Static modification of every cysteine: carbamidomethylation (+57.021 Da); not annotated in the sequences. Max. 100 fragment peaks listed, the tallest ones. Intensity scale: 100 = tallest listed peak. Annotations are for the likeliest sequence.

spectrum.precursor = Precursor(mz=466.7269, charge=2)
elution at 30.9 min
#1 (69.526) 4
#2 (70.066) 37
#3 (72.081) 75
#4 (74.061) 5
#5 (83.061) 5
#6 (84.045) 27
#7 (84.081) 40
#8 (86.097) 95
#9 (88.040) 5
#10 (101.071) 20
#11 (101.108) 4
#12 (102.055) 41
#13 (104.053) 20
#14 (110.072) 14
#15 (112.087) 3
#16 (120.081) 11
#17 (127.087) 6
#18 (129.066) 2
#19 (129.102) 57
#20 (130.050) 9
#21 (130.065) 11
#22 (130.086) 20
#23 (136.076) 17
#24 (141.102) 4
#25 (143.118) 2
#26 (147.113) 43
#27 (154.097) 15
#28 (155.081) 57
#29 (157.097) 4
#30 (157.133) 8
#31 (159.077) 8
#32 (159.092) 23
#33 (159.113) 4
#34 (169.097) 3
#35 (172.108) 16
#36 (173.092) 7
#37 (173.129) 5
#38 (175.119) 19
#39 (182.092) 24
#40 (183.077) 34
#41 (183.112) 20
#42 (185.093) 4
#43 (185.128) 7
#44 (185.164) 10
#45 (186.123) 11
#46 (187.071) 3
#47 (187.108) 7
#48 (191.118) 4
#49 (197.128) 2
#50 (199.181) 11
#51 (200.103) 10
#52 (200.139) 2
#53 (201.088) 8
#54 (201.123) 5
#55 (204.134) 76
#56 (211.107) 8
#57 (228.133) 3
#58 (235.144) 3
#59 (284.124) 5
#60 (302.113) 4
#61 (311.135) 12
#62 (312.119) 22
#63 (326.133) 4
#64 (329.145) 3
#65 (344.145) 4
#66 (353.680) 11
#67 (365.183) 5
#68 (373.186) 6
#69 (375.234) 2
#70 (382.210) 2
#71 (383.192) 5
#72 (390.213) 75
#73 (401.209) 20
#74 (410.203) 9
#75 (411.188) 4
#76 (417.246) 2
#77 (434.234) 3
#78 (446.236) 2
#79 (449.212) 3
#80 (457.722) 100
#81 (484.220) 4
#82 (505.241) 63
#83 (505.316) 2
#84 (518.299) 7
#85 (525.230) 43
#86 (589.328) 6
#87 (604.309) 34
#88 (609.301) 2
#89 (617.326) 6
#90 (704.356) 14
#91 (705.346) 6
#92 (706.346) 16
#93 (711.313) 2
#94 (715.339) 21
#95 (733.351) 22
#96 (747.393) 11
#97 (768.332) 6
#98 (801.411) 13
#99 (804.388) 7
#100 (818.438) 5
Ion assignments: y1 at 147.113 | y2 at 204.134 | y3 at 390.213 | y4 at 505.241 | y5 at 604.309 | y6 at 733.351 | y7 at 804.388 | b2 at 200.103 | b3 at 329.145 | y1-H2O at 129.102 | y1-NH3 at 130.086 | y2-H2O at 186.123 | y2-NH3 at 187.108 | y3-NH3 at 373.186 | y6-H2O at 715.339 | b2-H2O at 182.092 | b2-NH3 at 183.077 | b3-H2O at 311.135 | b3-NH3 at 312.119 | b4-H2O at 410.203 | b4-NH3 at 411.188 | b5-H2O at 525.230 | b6-H2O at 711.313 | b7-H2O at 768.332 | a1 at 101.071 | a2 at 172.108 | p-H2O^2 at 457.722 | int. AE-CO at 173.092 | int. AE at 201.088 | int. DW at 302.113 | int. EVD-H2O at 326.133 | int. EVD at 344.145 | imm. V at 72.081 | imm. E-H2O at 84.045 | imm. K-NH3 at 84.081 | imm. D at 88.040 | imm. K at 101.108 | imm. E at 102.055 | imm. W at 159.092
Rank 1: QAEVDWGK
Certainty: secure, 99%
Also possible: nothing close
PTMs: none
Formula: C41H61N11O14
Mass error: -0.7 ppm
Matched intensity: 62%
Cleavages seen: 7 of 7
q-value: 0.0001
Measured neutral mass: 931.439 Da
Stretches of unproven order: none

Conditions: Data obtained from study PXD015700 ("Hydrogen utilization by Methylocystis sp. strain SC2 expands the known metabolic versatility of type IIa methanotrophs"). The sample was taken from Methylocystis hydrogenophila. Experimental condition: strain: SC2; material: cells. Proteins were digested with trypsin. Instrument | Q Exactive.